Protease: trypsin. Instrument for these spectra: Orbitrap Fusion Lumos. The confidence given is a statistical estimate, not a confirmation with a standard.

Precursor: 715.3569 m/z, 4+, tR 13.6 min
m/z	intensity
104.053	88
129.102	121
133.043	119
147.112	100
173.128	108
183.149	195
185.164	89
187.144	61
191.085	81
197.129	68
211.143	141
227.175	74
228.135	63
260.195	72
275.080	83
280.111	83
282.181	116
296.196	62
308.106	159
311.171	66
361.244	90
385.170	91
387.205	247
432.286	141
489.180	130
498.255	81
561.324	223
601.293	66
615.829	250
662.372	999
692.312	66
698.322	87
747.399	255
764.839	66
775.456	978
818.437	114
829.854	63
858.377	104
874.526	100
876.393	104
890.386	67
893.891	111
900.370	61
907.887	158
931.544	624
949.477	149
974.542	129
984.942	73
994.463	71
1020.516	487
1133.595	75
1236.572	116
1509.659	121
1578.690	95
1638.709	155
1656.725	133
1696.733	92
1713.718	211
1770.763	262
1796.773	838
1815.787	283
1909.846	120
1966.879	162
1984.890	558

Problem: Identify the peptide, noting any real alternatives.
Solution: MSTGPDIHHFIM[+15.9949]GSEGTLGVITEATIK
Certainty: 90%
Next best: M[+15.9949]STGPDIHHFIMGSEGTLGVITEATIK, probability 5%
These differ only in where the modification sits.

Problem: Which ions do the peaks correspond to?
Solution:
662.37  y6
775.46  y7
1796.77  b17-18
931.54  y9
1984.89  b19
561.32  y5
1713.72  b16
1966.88  b19-18
907.89  b17^2
1638.71  b15-18
432.29  y4
1656.73  b15
129.10  y1-18
1509.66  b14-18
1909.85  b18-18
1236.57  b11
147.11  y1
874.53  y8
361.24  y3
104.05  imm. M
191.09  a2
260.20  y2
692.31  b12^2

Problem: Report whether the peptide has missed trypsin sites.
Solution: None were missed.

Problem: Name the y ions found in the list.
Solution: y1, y2, y3, y4, y5, y6, y7, y8 and y9.

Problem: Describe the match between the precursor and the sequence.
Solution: Error in ppm: -0.2 (calculated m/z 715.3570).